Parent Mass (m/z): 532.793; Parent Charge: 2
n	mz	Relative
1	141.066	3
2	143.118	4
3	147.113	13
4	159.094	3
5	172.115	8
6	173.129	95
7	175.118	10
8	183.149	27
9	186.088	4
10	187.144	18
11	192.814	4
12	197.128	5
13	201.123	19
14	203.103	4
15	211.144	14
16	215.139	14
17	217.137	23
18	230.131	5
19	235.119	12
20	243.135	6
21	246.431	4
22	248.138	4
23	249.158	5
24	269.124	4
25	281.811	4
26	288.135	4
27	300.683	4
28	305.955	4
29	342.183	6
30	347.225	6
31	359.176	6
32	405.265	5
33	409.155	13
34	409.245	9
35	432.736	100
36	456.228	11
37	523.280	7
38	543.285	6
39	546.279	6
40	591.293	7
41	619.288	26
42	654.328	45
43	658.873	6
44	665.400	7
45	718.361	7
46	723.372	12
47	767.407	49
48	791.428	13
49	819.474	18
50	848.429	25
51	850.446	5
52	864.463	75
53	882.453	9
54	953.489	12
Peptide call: TVPLMNYVK
Conf.: 99%
PTMs: none
Formula: C49H81N11O13S
Share of listed intensity explained: 64%
Backbone bonds with an ion: 5 of 8
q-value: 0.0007
Observed mass: 1063.571 Da
Residues the ladder does not order: T1-V2, M5-N6, Y7-V8
Marked peaks:
* 147.113 = y1
* 409.245 = y3
* 654.328 = y5
* 767.407 = y6
* 864.463 = y7
* 432.736 = y7²⁺
* 201.123 = b2
* 173.129 = a2
* 183.149 = internal PL-CO
* 197.128 = internal VP
* 211.144 = internal PL
* 342.183 = internal PLM
* 359.176 = internal LMN
* 409.155 = internal MNY
* 456.228 = internal PLMN
* 619.288 = internal PLMNY
* 718.361 = internal PLMNYV

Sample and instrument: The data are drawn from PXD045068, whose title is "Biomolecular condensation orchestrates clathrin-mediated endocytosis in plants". Sample organism: Arabidopsis thaliana. Recorded for this sample: strain: PSB-D; material: cell suspension culture. The enzyme used for digestion was trypsin. Measurements were performed with Q Exactive as the instrument.